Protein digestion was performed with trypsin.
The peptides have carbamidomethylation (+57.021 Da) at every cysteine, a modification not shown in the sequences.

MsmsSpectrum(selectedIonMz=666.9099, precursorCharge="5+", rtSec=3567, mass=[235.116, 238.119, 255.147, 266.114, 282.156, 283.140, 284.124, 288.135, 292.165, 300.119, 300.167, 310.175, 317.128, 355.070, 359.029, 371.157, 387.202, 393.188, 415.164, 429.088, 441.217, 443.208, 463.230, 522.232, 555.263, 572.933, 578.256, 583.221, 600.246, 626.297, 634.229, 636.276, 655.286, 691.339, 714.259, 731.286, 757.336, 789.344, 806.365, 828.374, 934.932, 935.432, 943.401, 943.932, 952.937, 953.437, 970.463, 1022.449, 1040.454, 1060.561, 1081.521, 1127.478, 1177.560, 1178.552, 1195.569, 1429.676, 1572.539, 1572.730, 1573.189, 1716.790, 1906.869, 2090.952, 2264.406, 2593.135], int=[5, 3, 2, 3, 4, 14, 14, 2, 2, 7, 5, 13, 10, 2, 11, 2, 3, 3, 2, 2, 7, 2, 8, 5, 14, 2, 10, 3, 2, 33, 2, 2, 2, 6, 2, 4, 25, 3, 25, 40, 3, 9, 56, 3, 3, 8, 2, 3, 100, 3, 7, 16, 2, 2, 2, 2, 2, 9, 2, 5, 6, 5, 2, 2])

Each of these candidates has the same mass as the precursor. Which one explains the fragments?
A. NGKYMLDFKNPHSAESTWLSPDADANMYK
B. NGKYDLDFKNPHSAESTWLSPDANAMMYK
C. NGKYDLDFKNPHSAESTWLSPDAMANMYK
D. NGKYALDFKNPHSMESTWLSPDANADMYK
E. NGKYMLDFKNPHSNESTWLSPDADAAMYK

Best fit: C

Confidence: 99%
Identified fragments:
282.156 → b3-H2O
283.140 → b3-NH3
284.124 → internal PDA
288.135 → internal TW
292.165 → y2-H2O
300.119 → internal SPD
300.167 → b3
310.175 → y2
317.128 → internal MAN
371.157 → internal SPDA
387.202 → internal WLS
393.188 → internal PHSA
415.164 → internal PDAM
441.217 → y3
463.230 → b4
522.232 → internal PHSAE
555.263 → y4
572.933 → b15^3
578.256 → b5
600.246 → internal PDAMAN
626.297 → y5
691.339 → b6
757.336 → y6
789.344 → b7-NH3
806.365 → b7
828.374 → y7
935.432 → b8-H2O
943.401 → y8
943.932 → b17-H2O^2
952.937 → b17^2
953.437 → b8
1022.449 → y9-H2O
1040.454 → y9
1081.521 → b9
1127.478 → y10
1177.560 → b10-H2O
1178.552 → b10-NH3
1195.569 → b10
1429.676 → b12
1716.790 → b15
2090.952 → b18